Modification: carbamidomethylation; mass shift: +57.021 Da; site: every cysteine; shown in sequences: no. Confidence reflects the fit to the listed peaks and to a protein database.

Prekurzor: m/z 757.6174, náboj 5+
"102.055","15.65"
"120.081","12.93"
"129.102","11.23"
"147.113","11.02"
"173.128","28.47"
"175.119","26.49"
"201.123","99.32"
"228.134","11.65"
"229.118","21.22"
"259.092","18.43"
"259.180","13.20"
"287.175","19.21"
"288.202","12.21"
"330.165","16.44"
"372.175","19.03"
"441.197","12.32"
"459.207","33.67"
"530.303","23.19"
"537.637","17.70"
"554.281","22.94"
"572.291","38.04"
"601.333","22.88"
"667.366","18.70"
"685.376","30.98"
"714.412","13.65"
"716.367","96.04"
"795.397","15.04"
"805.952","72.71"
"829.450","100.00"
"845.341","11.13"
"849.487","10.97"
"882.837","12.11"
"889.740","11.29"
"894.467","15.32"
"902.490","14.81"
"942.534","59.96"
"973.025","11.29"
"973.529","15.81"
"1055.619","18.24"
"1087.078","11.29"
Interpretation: DLPRPSEVNETILRPLNVEPPLTDLQKSEELIK at M+1
Assignment confidence: 60%
Alternative assignments: none
Fragment assignments: 147.11 y1, 805.95 y14++, 537.64 y14+++, 882.84 y23+++, 229.12 b2, 795.40 b7, 894.47 b8, 973.03 b17++, 1087.08 b19++, 129.10 y1-H2O, 201.12 a2, 330.17 int. LTD, 372.18 int. EEL, 459.21 int. SEEL, 102.06 imm(E), 973.53 b17++ M+1

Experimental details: This sample is of Homo sapiens origin. Experimental condition: method: strong cation exchange fractionation; extract: strong cation exchange peptide fraction; fraction: SCX fraction 5. Peptides were generated by digestion with trypsin. Peptides were fragmented with HCD.